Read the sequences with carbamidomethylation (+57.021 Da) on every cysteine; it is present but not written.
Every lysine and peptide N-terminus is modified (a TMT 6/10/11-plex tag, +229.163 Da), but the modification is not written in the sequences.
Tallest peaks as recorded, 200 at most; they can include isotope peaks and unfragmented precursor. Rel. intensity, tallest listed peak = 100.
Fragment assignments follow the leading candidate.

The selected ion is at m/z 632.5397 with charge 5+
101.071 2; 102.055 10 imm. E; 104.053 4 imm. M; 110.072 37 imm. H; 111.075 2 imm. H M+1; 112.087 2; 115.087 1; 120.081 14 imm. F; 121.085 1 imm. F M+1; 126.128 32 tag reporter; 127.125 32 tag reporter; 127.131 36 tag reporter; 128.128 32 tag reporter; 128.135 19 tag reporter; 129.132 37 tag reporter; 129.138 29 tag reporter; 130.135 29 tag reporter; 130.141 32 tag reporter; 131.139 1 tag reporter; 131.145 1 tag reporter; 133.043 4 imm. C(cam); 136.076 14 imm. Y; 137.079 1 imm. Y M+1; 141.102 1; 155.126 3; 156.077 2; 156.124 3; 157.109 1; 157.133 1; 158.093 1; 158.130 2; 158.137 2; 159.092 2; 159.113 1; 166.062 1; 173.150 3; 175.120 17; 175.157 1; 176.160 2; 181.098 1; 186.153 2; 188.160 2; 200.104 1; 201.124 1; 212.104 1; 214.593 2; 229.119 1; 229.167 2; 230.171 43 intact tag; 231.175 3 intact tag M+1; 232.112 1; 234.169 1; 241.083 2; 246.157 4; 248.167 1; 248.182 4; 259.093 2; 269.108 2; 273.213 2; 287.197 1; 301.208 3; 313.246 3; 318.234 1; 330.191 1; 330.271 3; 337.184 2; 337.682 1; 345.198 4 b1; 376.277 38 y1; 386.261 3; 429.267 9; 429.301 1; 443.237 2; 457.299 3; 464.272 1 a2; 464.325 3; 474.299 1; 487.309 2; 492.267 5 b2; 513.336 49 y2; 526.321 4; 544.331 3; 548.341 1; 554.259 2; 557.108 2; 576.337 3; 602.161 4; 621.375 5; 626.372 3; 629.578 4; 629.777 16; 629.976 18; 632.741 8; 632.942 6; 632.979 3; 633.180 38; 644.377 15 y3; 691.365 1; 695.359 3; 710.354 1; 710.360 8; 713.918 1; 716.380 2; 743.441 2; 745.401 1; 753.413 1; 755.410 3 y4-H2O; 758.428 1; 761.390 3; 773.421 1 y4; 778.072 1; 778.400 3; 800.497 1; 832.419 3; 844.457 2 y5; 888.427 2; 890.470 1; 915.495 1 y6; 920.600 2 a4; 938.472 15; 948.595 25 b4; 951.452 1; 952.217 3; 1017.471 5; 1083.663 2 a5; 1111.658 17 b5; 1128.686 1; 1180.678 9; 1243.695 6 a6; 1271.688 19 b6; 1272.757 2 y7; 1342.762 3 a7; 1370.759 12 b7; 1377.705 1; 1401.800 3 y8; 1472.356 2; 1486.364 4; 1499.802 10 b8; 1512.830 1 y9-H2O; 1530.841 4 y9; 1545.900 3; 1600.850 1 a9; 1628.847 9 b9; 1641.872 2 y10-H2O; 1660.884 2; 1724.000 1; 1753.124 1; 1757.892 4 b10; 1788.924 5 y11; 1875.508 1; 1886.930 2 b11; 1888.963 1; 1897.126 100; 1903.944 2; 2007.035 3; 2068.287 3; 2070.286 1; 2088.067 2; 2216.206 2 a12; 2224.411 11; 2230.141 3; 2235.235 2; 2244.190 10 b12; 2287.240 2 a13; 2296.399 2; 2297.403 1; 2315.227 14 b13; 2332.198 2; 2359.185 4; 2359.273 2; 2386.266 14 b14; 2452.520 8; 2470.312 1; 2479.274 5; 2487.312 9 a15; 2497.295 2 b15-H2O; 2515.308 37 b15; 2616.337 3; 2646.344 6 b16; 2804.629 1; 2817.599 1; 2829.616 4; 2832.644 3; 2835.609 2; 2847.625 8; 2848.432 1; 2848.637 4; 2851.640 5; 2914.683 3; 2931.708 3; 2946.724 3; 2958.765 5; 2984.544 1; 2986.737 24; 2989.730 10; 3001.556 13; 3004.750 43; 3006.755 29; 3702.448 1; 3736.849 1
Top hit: DFVKYCVEEEEKAAEMHK - secure, 99%
Formula: C129[13C]16H228N28[15N]4O41S2 | Precursor mass error: +0.7 ppm | Matched intensity: 54% | Bond coverage: 16 of 17 | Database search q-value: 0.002 | Source protein: General transcription factor II-I (GTF2I, P78347) | Residues: 75-92 | Organism: Homo sapiens | Neutral mass: 3157.662 Da | Order not shown by the fragments: V3-K4

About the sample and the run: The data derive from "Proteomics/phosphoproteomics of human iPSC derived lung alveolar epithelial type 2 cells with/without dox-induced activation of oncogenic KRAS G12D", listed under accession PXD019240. Biological source: Homo sapiens. Protease: trypsin. MS/MS acquired on Q Exactive HF-X. Where isotope peaks gave a fragment's charge, it was converted to its singly charged m/z.